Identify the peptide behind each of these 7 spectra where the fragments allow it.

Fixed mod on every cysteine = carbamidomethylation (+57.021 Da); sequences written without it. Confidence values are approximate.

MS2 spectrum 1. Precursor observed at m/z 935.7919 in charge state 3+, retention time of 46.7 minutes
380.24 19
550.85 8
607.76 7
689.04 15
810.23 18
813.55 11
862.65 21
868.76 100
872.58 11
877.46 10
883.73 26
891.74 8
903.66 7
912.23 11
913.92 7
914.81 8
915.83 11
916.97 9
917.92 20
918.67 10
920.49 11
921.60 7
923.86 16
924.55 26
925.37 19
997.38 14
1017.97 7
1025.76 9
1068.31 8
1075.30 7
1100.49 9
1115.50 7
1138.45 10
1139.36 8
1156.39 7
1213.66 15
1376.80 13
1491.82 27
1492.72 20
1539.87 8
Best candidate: SDFRVHTFQEEIEFVQGLNHSTGK
Certainty: 90%
Mods: none
Calculated monoisotopic mass: 2804.3518 Da
Explained intensity: 40%
Measured neutral mass: 2804.354 Da
Fragment assignments: {"y8": 813.55, "y22^3": 868.76, "b11": 1376.80, "b13^2 +IE": 810.23, "b14^2 +F": 883.73, "b16^2 +VQ": 997.38, "b17^2 +G": 1025.76, "b9-H2O": 1100.49, "b15-H2O^2": 923.86, "b11^2 or y18^3": 689.04}

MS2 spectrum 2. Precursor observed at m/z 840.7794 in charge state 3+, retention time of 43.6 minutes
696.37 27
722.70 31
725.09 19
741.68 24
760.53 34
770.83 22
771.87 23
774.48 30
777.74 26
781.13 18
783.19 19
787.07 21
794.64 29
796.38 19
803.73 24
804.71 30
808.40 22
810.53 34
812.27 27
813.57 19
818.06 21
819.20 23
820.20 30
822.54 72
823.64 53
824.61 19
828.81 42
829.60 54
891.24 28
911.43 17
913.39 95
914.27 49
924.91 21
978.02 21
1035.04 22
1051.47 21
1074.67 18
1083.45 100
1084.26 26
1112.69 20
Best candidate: AGLNPDQPPKTWQELAADTAKLR
Certainty: 60%
Other possibilities: something unlisted (40%)
Measured neutral mass: 2519.316 Da
Fragment assignments: {"y7": 774.48, "y16^2": 913.39, "y19^2 +PDQ": 1083.45, "y19^3": 722.70, "y20^3 +N": 760.53, "b7": 696.37}

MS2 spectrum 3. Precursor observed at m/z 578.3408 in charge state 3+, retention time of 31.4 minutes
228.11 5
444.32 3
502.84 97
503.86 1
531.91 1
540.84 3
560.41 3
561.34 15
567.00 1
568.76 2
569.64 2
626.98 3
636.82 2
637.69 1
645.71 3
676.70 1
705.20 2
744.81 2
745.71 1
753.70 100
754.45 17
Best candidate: LNPGVKLPDQNIAVVR
Certainty: 90%
Mods: none
Calculated monoisotopic mass: 1731.9996 Da
Explained intensity: 81%
Measured neutral mass: 1732.001 Da
Fragment assignments: {"y4": 444.32, "y11^2": 626.98, "y13^2 +GV": 705.20, "y14^2 +P": 753.70, "y14^3": 502.84, "y15^3 +N": 540.84, "b2 +LN": 228.11, "b12^2": 645.71}

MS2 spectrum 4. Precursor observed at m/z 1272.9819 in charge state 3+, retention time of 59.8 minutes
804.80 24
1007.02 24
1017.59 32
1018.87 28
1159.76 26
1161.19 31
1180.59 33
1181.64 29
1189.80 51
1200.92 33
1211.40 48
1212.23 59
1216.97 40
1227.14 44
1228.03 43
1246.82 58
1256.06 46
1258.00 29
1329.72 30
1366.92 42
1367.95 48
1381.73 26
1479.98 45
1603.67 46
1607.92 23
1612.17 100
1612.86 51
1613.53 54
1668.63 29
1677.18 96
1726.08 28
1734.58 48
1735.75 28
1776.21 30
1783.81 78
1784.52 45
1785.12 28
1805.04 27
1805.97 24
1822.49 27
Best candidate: HLVDEPQNLIKQNCDQFEKLGEYGFQNALIVR picked at isotope +1
Certainty: 90%
Mods: only the fixed ones
Calculated monoisotopic mass: 3814.9101 Da
Explained intensity: 36%
Measured neutral mass: 3815.924 Da (M+1 peak)
Fragment assignments: {"y9": 1017.59, "y10 +Y": 1180.59, "y12 +GE": 1366.92, "y13 +L": 1479.98, "y14 +K": 1607.92, "y14^2": 804.80, "y17^2 +QFE": 1007.02, "y20^2 +NCD": 1200.92, "y27^2": 1612.17, "y30^2 +VDE": 1783.81, "y31^3 +L": 1227.14, "b10": 1159.76, "b15": 1805.04, "y10 isotope": 1181.64, "b15 isotope": 1805.97}

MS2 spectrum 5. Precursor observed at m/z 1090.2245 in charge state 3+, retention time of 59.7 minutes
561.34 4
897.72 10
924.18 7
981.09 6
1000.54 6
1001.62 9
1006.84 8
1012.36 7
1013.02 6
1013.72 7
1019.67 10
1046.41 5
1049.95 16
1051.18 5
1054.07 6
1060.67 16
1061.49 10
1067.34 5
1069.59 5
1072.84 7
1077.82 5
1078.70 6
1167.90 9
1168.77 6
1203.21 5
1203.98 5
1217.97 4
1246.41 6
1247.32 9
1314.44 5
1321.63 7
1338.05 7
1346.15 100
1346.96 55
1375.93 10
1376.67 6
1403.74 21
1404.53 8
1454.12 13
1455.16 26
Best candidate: AYQTDPTSAFGGIIAFNRELDAATAQAIISR
Certainty: 60%
Other possibilities: something unlisted (40%)
Measured neutral mass: 3267.652 Da
Fragment assignments: {"y10": 1001.62, "y17^2": 924.18, "y22^2": 1167.90, "y23^2 +A": 1203.21, "y26^2 +PTS": 1346.15, "y26^3": 897.72, "y28^2 +TD": 1454.12, "y30-H2O^3": 1060.67}

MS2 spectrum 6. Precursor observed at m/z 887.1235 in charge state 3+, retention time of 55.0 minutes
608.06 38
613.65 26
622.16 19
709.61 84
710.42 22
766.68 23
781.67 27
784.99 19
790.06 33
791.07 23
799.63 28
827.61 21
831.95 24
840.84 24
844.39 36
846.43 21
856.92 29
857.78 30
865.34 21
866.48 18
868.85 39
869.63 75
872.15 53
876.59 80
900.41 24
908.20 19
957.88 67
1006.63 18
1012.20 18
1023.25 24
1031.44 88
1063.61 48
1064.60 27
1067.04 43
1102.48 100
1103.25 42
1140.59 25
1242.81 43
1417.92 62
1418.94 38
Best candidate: GNDGIAAFVQRLPGSIGYVEYAYAK
Certainty: 90%
Mods: none
Calculated monoisotopic mass: 2658.3442 Da
Explained intensity: 51%
Measured neutral mass: 2658.349 Da
Fragment assignments: {"y8": 1006.63, "y9 +G": 1063.61, "y13": 1417.92, "y13^2": 709.61, "y15^2 +RL": 844.39, "y16^2 +Q": 908.20, "y17^2 +V": 957.88, "y18^2 +F": 1031.44, "y19^2 +A": 1067.04, "y20^2 +A": 1102.48, "b12": 1242.81, "b12^2": 622.16, "b20^2": 1023.25, "b16-H2O^2": 790.06, "b17^2 or b9-H2O": 827.61, "y9 isotope": 1064.60, "y13 isotope": 1418.94}

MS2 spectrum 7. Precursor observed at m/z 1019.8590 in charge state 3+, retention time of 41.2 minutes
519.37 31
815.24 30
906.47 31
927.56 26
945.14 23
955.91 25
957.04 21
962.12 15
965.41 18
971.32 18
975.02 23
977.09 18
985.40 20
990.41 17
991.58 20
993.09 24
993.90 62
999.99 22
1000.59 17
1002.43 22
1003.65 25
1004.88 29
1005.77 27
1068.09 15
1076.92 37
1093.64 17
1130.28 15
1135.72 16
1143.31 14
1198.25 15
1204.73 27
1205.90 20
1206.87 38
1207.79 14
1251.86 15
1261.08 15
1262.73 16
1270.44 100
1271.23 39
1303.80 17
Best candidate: GGTRIPIAGIAGDQQAALYGQLCVQPGM[Oxidation]AK
Certainty: 60%
Other possibilities: something unlisted (40%)
Measured neutral mass: 3056.555 Da
Fragment assignments: {"y5": 519.37, "y8 +CVQ": 906.47, "y11 +GQL": 1204.73, "b19^2": 927.56, "b22^2 +GQL": 1076.92, "b25^2 +CVQ": 1270.44, "y11 isotope": 1205.90}

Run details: The proteins underwent trypsin digestion. Peptides were fragmented with CID and the spectra were recorded on LTQ Orbitrap Elite. MS2 resolution: low (0.5 m/z tolerance).